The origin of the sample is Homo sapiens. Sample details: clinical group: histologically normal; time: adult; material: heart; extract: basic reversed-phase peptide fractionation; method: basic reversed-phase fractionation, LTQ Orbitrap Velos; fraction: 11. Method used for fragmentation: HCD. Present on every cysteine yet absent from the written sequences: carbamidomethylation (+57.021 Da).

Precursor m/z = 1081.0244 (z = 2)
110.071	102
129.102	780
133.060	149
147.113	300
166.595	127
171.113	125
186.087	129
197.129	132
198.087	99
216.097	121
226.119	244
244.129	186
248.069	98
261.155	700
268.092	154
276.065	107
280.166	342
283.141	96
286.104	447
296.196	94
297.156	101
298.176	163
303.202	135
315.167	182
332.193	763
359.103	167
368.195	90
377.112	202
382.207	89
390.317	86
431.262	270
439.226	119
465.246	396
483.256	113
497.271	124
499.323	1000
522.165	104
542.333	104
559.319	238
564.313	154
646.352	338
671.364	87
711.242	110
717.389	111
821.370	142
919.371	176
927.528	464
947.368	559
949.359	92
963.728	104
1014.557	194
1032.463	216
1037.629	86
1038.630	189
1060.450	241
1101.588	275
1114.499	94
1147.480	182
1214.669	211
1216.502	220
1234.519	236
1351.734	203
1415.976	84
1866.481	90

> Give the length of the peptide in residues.
The peptide has 22 residues.

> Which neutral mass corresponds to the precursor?
2160.034 Da, the result of (m/z minus 1.00728) times 2.

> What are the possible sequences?
DCTYGGGVHLSSPLASGAVANK
Probability: 99%

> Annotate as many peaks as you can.
imm(H) at 110.071, y1-H2O at 129.102, y1 at 147.113, int. AV at 171.113, int. AN at 186.087, int. ASG-H2O at 198.087, int. ASG at 216.097, y2-NH3 at 244.129, a2 at 248.069, y2 at 261.155, b2 at 276.065, int. SPL-H2O at 280.166, int. SPL at 298.176, y3-NH3 at 315.167, y3 at 332.193, b3-H2O at 359.103, b3 at 377.112, y4 at 431.262, int. PLASGA at 497.271, b4-H2O at 522.165, y6 at 559.319, y7 at 646.352, b7 at 711.242, y8 at 717.389, b17-H2O++ at 821.370, a9 at 919.371, y10 at 927.528, b9 at 947.368, y11 at 1014.557, a10 at 1032.463, b10 at 1060.450, y12 at 1101.588, b11 at 1147.480, y13 at 1214.669, b12-H2O at 1216.502, b12 at 1234.519, y14 at 1351.734

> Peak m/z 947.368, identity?
The annotation at m/z 947.368 is b9, which stands for the first 9 residues (DCTYGGGVH), charge 1+.

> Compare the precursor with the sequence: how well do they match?
Error in ppm: +3.4 (calculated m/z 1081.0208).